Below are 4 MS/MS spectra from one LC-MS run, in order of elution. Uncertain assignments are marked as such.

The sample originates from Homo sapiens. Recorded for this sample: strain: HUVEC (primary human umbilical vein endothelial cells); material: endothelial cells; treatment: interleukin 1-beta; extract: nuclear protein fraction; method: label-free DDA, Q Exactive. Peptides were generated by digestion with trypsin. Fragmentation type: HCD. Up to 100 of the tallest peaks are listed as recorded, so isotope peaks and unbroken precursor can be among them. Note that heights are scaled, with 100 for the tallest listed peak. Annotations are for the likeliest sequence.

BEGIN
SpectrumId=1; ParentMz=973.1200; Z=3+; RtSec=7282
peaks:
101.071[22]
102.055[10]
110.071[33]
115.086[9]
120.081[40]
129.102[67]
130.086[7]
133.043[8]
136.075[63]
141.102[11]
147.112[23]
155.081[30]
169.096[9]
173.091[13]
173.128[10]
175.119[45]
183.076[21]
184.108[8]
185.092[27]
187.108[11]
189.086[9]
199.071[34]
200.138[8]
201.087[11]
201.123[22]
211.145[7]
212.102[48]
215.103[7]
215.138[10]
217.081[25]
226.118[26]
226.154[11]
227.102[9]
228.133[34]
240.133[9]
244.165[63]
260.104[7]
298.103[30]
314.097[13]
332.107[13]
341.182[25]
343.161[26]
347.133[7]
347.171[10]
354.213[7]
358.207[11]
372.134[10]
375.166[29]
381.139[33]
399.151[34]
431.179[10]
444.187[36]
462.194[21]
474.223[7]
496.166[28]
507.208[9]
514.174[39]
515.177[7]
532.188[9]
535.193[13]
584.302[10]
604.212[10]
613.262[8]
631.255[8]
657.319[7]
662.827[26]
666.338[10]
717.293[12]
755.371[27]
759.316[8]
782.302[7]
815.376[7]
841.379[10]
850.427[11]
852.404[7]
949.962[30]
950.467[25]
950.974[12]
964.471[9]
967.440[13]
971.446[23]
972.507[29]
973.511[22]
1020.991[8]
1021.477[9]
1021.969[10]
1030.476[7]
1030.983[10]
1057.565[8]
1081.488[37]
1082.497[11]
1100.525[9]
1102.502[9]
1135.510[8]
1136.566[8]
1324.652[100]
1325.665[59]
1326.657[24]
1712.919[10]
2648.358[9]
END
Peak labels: y_1 (147.112); y_2 (244.165); y_3 (358.207); y_6 (755.371); y_8 (971.446); y_11 (1324.652); y_11²⁺ (662.827); y_16²⁺ (949.962); b_2 (201.087); b_5 (532.188); b_6 (631.255); b_7 (759.316); b_19²⁺ (1081.488); y_1-H2O (129.102); y_1-NH3 (130.086); y_2-H2O (226.154); y_3-NH3 (341.182); y_17-NH3²⁺ (1021.477); b_2-H2O (183.076); b_3-H2O (298.103); b_4-H2O (399.151); b_5-H2O (514.174); a_1 (102.055); a_2 (173.091); int. DTD-H2O (314.097); int. DTD (332.107); int. DVQ (343.161); int. PQK (354.213); int. C(cam)PN (372.134); int. PNY (375.166); int. DTDV (431.179); int. PNYS (462.194); int. C(cam)PNY (535.193); int. PQKTDS (657.319); imm(Q) (101.071); imm(F) (120.081); imm(C(cam)) (133.043); imm(Y) (136.075); b_5-H2O M+1 (515.177); y_16²⁺ M+1 (950.467); y_16²⁺ M+2 (950.974); y_11 M+1 (1325.665)
Leading candidate: EADTDVQVC(cam)PNYSIPQKTDSYFNPK isolated at M+1
Estimated confidence: 0.90
Elemental formula: C127H190N32O45S
Cleavages seen: 11 of 24
Protein match: tRNA (guanine(27)-N(2))-dimethyltransferase (TRMT1L, Q7Z2T5)
Precursor neutral mass: 2916.338 Da (M+1 peak)

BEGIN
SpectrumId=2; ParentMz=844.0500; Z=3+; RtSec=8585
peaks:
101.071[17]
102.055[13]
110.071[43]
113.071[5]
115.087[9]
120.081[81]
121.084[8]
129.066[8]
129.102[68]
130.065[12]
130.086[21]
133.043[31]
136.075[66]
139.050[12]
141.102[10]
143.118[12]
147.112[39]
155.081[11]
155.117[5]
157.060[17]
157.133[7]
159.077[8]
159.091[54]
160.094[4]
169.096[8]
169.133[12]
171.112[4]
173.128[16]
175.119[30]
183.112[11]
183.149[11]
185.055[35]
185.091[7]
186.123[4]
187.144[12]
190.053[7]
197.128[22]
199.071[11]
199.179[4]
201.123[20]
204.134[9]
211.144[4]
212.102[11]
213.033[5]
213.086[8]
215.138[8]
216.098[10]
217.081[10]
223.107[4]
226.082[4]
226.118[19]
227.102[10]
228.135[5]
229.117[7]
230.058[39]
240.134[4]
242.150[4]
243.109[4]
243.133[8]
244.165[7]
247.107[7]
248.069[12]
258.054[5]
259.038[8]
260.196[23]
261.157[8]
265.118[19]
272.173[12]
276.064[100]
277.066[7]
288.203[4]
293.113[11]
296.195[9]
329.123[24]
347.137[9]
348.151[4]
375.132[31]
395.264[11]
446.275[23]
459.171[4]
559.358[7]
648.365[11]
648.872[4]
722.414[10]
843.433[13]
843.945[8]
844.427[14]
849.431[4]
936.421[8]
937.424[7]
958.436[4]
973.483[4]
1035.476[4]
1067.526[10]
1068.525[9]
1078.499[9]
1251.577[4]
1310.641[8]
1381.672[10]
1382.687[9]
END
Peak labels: y_1 (147.112); y_2 (260.196); y_3 (446.275); y_4 (559.358); y_5 (722.414); y_8 (1067.526); y_18²⁺ (1078.499); b_2 (276.064); b_3 (375.132); y_1-H2O (129.102); y_1-NH3 (130.086); b_2-H2O (258.054); a_1 (133.043); a_2 (248.069); a_3 (347.137); imm(Q) (101.071); imm(E) (102.055); imm(Y) (136.075); imm(W) (159.091); imm(W) M+1 (160.094); b_2 M+1 (277.066); y_8 M+1 (1068.525)
Leading candidate: C(cam)DVTDN(deam)QSEVADKTEDYLWLK
Estimated confidence: 0.55
Other candidates: C(cam)DVTDNQ(deam)SEVADKTEDYLWLK (confidence 0.35)
Too few site-determining ions to place the modification firmly.
Protein match: Nuclear pore complex protein Nup93 (NUP93, Q8N1F7)
Precursor neutral mass: 2529.128 Da

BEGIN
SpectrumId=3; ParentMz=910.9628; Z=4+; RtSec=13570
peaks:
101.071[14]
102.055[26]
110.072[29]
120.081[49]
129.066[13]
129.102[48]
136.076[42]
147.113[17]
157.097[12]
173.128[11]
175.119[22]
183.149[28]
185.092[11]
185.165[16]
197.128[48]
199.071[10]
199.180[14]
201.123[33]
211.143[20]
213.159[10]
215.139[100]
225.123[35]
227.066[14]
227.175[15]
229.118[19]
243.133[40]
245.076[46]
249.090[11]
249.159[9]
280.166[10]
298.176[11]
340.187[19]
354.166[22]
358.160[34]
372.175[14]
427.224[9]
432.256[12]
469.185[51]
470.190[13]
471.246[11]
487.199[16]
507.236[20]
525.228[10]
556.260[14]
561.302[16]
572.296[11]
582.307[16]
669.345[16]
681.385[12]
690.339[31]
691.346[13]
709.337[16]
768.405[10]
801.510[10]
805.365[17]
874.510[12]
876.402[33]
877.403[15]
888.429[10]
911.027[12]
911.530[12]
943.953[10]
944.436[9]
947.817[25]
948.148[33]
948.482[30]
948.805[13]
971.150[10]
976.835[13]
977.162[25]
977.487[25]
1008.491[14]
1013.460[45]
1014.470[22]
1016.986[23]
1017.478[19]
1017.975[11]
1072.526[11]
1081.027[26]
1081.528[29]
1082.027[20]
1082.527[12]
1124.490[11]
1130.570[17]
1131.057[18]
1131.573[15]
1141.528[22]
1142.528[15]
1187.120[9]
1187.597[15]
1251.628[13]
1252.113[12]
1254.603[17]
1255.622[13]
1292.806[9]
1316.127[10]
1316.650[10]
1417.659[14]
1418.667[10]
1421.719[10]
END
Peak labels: y_1 (147.113); y_3 (432.256); y_4 (561.302); y_5 (690.339); y_6 (805.365); y_7 (876.402); y_8 (1013.460); y_8²⁺ (507.236); y_9 (1141.528); y_10 (1254.603); y_11 (1417.659); y_11²⁺ (709.337); y_15²⁺ (888.429); y_17²⁺ (1016.986); y_18²⁺ (1081.027); y_19²⁺ (1130.570); y_20²⁺ (1187.120); y_21²⁺ (1251.628); y_22²⁺ (1316.127); y_24³⁺ (947.817); y_25³⁺ (976.835); b_2 (243.133); b_3 (372.175); b_4 (487.199); y_1-H2O (129.102); y_9-NH3 (1124.490); y_16-NH3²⁺ (943.953); y_18-NH3²⁺ (1072.526); b_2-H2O (225.123); b_3-H2O (354.166); b_4-H2O (469.185); a_1 (102.055); a_2 (215.139); int. SP-CO (157.097); int. LS-CO (173.128); int. PL-CO (183.149); int. SP (185.092); int. LV-CO (185.165); int. LL-CO (199.180); int. LS (201.123); int. PL (211.143); int. LV (213.159); int. ED-H2O (227.066); int. LL (227.175); int. DL (229.118); int. ED (245.076); int. LSP-H2O (280.166); int. LSP (298.176); int. PLE (340.187); int. LED (358.160); int. LEDL (471.246); int. PLEELV (681.385); imm(Q) (101.071); imm(H) (110.072); imm(Y) (136.076); b_4-H2O M+1 (470.190); y_5 M+1 (691.346); y_7 M+1 (877.403); y_24³⁺ M+1 (948.148); y_24³⁺ M+2 (948.482); y_25³⁺ M+1 (977.162); y_8 M+1 (1014.470); y_18²⁺ M+1 (1081.528); y_18²⁺ M+2 (1082.027); y_18²⁺ M+3 (1082.527); y_9 M+1 (1142.528); y_11 M+1 (1418.667)
Leading candidate: ELEDLLSPLEELVKEQSGTIYLQHADEEREK
Estimated confidence: 0.99
Elemental formula: C158H254N40O58
Mass error: +1.8 ppm
Cleavages seen: 22 of 30
Protein match: Nuclear pore glycoprotein p62 (NUP62, P37198)
Precursor neutral mass: 3639.822 Da

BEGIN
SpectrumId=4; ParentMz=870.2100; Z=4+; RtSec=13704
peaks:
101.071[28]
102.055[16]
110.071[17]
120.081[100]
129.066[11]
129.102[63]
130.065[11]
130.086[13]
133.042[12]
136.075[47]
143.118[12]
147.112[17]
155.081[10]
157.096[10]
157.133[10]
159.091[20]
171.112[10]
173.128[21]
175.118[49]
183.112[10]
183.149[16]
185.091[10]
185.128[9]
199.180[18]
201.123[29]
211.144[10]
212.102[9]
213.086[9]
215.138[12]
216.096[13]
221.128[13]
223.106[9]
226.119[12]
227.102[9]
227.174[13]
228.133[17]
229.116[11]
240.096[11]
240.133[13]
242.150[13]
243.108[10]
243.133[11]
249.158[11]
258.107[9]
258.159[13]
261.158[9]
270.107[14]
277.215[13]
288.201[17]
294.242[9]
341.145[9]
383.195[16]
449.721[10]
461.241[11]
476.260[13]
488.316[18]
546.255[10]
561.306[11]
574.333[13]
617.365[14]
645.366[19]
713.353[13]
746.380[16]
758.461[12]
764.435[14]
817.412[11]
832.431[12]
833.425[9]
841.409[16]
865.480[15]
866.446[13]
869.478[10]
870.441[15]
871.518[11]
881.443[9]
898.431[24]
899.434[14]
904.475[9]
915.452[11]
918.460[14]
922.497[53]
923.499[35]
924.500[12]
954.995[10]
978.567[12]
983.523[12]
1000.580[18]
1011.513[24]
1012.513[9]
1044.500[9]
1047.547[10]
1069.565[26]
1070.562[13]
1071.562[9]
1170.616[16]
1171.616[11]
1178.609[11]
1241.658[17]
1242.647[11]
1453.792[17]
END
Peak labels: y_1 (175.118); y_2 (288.201); y_4 (488.316); y_5 (617.365); y_6 (764.435); y_7 (865.480); y_8 (922.497); y_9 (1069.565); y_10 (1170.616); y_11 (1241.658); b_6 (713.353); b_7 (841.409); b_8 (898.431); b_8²⁺ (449.721); b_9 (1011.513); y_8-H2O (904.475); b_11-H2O (1178.609); b_15-NH3²⁺ (832.431); a_1 (101.071); a_8 (870.441); a_9 (983.523); int. GQG (243.108); imm(E) (102.055); imm(F) (120.081); b_8 M+1 (899.434); y_8 M+1 (923.499); y_8 M+2 (924.500); b_9 M+1 (1012.513); y_9 M+1 (1070.562); y_9 M+2 (1071.562); y_10 M+1 (1171.616)
Leading candidate: QREELGQGLQGVEQKVQSLQATFGTFESILR isolated at M+1
Estimated confidence: 0.80
Precursor neutral mass: 3476.811 Da (M+1 peak)